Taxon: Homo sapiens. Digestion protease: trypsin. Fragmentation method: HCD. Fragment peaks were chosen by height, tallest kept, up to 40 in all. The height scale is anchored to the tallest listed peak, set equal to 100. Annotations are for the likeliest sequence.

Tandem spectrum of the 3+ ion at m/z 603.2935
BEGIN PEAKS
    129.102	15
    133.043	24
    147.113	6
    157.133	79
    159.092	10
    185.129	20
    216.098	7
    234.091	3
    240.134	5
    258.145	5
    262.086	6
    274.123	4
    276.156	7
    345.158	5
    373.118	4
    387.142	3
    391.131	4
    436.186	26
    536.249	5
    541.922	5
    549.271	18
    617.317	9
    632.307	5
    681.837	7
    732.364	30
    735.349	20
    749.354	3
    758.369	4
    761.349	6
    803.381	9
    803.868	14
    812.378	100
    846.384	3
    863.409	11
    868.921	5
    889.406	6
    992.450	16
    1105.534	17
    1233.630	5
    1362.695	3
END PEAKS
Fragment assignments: 147.11 is y_1 | 276.16 is y_2 | 436.19 is y_3 | 549.27 is y_4 | 735.35 is y_5 | 863.41 is y_6 | 992.45 is y_7 | 1105.53 is y_8 | 1233.63 is y_9 | 617.32 is y_9^2+ | 681.84 is y_10^2+ | 732.36 is y_11^2+ | 812.38 is y_12^2+ | 541.92 is y_12^3+ | 868.92 is y_13^2+ | 185.13 is b_2 | 345.16 is b_3 | 129.10 is y_1-H2O | 258.15 is y_2-H2O | 846.38 is y_6-NH3 | 803.38 is y_12-H2O^2+ | 803.87 is y_12-NH3^2+ | 157.13 is a_2 | 234.09 is internal C(cam)T-CO | 262.09 is internal C(cam)T | 274.12 is internal LC(cam) | 373.12 is internal C(cam)TE-H2O | 391.13 is internal C(cam)TE | 133.04 is imm C(cam) | 159.09 is imm W
Sequences that fit:
1. ALC(cam)TEKLEQWLC(cam)EK	almost certain
Modifications: carbamidomethylation on C3 and carbamidomethylation on C12 | Formula: C78H126N20O25S2 | Mass error: -3.2 ppm | Matched intensity: 91% | Bond coverage: 13 of 13 | Observed mass: 1806.859 Da | Residues whose order the peaks leave open: none